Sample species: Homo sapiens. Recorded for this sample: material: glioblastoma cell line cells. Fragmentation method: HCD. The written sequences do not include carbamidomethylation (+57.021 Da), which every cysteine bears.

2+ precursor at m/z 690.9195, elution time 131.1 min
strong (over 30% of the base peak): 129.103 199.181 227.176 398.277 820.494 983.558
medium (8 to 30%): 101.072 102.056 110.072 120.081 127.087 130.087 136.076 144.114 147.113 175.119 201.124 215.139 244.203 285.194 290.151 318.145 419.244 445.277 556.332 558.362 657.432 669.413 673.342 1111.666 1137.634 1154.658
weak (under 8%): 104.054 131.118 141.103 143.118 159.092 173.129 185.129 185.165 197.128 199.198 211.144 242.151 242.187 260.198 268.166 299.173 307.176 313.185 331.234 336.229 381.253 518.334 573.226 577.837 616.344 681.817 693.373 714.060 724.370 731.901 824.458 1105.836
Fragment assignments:
| m/z | ion |
|---|---|
| 147.113 | y1 +K |
| 260.198 | y2 +L |
| 331.234 | y3 +A |
| 445.277 | y4 +N |
| 558.362 | y5 +L |
| 657.432 | y6 +V |
| 820.494 | y7 +Y |
| 983.558 | y8 +Y |
| 1154.658 | y9 +K[Carbamyl] |
| 577.837 | y9^2+ |
| 227.176 | b2 +LL |
| 398.277 | b3 +K[Carbamyl] |
| 129.103 | y1-H2O |
| 130.087 | y1-NH3 |
| 242.187 | y2-H2O |
| 1137.634 | y9-NH3 |
| 381.253 | b3-NH3 |
| 199.181 | a2 |
| 185.129 | internal AL |
| 285.194 | internal LK[Carbamyl] |
| 299.173 | internal LNA |
| 136.076 | Y immonium |
Best match: LLK[Carbamyl]YYVLNALK [0.95]
Elemental formula: C67H109N15O16
Calculated mass: 1379.8177 Da
Precursor mass error: +4.9 ppm
Bond coverage: 9 of 10
Protein match: Pre-mRNA-processing-splicing factor 8 (PRPF8, Q6P2Q9)
Protein positions: 450-460
Organism: Homo sapiens
Precursor neutral mass: 1379.824 Da
Residues the ladder does not order: none